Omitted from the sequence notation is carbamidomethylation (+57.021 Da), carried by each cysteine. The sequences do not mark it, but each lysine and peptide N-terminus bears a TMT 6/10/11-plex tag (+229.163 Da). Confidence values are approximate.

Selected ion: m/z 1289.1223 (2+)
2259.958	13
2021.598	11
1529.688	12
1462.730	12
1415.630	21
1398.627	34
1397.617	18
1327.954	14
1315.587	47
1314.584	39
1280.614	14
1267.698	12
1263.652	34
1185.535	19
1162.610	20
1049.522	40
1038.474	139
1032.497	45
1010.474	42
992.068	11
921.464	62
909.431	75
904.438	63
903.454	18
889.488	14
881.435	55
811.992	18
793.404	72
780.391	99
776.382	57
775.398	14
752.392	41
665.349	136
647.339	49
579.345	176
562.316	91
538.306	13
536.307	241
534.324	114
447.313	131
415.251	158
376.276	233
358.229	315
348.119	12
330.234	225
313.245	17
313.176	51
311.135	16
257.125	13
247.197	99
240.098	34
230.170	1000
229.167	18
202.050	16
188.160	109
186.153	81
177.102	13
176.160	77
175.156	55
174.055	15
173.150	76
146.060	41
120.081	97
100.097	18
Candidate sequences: {"QGFW[Dioxidation]EEFETLQQQECK": "probable"}
Modifications: dioxidation on W4; Molecular formula: C108[13C]8H171N25[15N]2O37S; Calculated monoisotopic mass: 2576.2259 Da; Precursor error: +1.6 ppm; Intensity explained: 75%; Bond coverage: 15 of 15; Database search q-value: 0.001; Protein: Tyrosine-protein phosphatase non-receptor type 11 (Ptpn11, P35235); Organism: Mus musculus; Neutral mass: 2576.230 Da
What each peak is:
2259.958	13 <?>
2021.598	11 <?>
1529.688	12 <?>
1462.730	12 <?>
1415.630	21 <b9>
1398.627	34 <?>
1397.617	18 <b9-H2O>
1327.954	14 <?>
1315.587	47 <b8 isotope>
1314.584	39 <b8>
1280.614	14 <parent-NH3²⁺>
1267.698	12 <?>
1263.652	34 <y8>
1185.535	19 <b7>
1162.610	20 <y7>
1049.522	40 <y6>
1038.474	139 <b6>
1032.497	45 <y6-NH3>
1010.474	42 <a6>
992.068	11 <?>
921.464	62 <y5>
909.431	75 <b5>
904.438	63 <y5-NH3>
903.454	18 <y5-H2O>
889.488	14 <?>
881.435	55 <a5>
811.992	18 <?>
793.404	72 <y4>
780.391	99 <b4>
776.382	57 <y4-NH3>
775.398	14 <y4-H2O>
752.392	41 <a4>
665.349	136 <y3>
647.339	49 <y3-H2O>
579.345	176 <?>
562.316	91 <b3>
538.306	13 <?>
536.307	241 <y2>
534.324	114 <a3>
447.313	131 <?>
415.251	158 <b2>
376.276	233 <y1>
358.229	315 <b1>
348.119	12 <int W[Dioxidation]E>
330.234	225 <a1>
313.245	17 <?>
313.176	51 <?>
311.135	16 <?>
257.125	13 <int QQ>
247.197	99 <?>
240.098	34 <?>
230.170	1000 <tag ion>
229.167	18 <?>
202.050	16 <?>
188.160	109 <?>
186.153	81 <?>
177.102	13 <?>
176.160	77 <?>
175.156	55 <?>
174.055	15 <?>
173.150	76 <?>
146.060	41 <?>
120.081	97 <Imm-F>
100.097	18 <?>

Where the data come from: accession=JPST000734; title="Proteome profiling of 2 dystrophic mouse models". The sample under study is from Mus musculus. Sample details: strain: C57BL/6 background; material: tibialis anterior muscle; health: mixed: healthy and Duchenne muscular dystrophy models; multiplexed genotypes: wild type, mdx, mdx52 (3 mice each); fraction: IEF fraction 28. Proteolytic enzyme: trypsin. How were the spectra acquired? On Q Exactive, using HCD.